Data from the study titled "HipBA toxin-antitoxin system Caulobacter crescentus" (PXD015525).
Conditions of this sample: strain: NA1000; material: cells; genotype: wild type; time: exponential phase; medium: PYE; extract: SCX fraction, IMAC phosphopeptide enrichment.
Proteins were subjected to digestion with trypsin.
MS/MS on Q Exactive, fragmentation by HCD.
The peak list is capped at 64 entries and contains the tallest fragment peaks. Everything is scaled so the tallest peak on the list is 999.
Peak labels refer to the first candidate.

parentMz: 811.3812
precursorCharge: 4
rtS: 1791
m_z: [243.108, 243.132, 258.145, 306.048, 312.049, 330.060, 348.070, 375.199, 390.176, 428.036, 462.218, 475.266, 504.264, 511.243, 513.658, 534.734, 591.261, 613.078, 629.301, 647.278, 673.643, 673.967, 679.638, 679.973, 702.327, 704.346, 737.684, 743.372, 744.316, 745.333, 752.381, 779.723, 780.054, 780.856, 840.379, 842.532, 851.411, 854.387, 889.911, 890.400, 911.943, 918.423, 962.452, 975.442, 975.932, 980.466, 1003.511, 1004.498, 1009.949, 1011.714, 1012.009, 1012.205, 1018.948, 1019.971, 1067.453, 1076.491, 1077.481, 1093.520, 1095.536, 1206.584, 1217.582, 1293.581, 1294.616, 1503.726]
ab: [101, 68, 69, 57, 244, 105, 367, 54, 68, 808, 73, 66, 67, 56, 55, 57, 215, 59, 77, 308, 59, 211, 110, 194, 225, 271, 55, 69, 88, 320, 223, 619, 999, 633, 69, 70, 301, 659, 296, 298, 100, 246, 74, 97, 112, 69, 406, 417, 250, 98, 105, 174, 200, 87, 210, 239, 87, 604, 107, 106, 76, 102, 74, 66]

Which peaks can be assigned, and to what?
* 854.387 = b17^2
* 780.856 = b16^2
* 1093.520 = y9
* 745.333 = b15^2
* 647.278 = b13^2
* 851.411 = y7
* 889.911 = b18^2
* 704.346 = y6
* 1009.949 = b21-H2O^2
* 918.423 = b19^2
* 1076.491 = y9-NH3
* 591.261 = y5
* 1067.453 = b11
* 1018.948 = b21^2
* 679.973 = b21^3 M+1
* 679.638 = b21^3
* 1206.584 = y10
* 243.108 = internal-NQ
* 975.442 = b20^2
* 744.316 = b8
* 629.301 = b7
* 962.452 = y8-NH3
* 462.218 = y4
* 258.145 = y2-H2O
* 390.176 = internal-NQF
* 243.132 = internal-LE

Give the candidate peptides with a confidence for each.
RTGGAADDEGHPEPVAFAGNSINQFLEDAEK
Match probability: 99%

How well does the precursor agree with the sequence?
Theory gives m/z 811.3801; the error is then +1.4 ppm.

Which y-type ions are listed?
y4, y5, y6, y7, y9 and y10.